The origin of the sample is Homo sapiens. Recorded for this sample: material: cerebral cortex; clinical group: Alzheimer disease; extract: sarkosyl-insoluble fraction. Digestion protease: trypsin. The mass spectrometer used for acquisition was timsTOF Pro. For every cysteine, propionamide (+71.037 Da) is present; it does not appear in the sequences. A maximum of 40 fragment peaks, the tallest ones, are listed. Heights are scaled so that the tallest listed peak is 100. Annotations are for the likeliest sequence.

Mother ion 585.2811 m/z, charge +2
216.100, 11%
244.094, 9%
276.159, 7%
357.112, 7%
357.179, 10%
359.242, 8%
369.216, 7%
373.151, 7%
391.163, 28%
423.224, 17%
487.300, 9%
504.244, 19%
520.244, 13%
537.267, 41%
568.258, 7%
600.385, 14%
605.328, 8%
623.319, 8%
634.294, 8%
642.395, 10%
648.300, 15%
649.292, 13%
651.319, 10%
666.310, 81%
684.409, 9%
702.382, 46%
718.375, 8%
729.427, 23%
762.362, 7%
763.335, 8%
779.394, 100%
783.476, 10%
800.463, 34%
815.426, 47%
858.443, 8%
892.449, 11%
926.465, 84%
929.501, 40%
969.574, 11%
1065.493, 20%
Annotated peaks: 276.159 y2+, 423.224 y3+, 537.267 y4+, 666.310 y5+, 779.394 y6+, 926.465 y7+, 244.094 b2+, 391.163 b3+, 504.244 b4+, 520.244 y4-NH3+, 648.300 y5-H2O+, 649.292 y5-NH3+, 762.362 y6-NH3+, 373.151 b3-H2O+, 216.100 a2+, 357.179 LEN internal
Top hit: NEFLENFEK [0.99]
Error: +6.5 ppm
Cleavages seen: 6 of 8
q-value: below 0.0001
Protein: Protein NipSnap homolog 3A (NIPSNAP3A, Q9UFN0)
Residues: 50-58
Taxon: Homo sapiens
Neutral mass: 1168.548 Da
Termini: one end was not made by the enzyme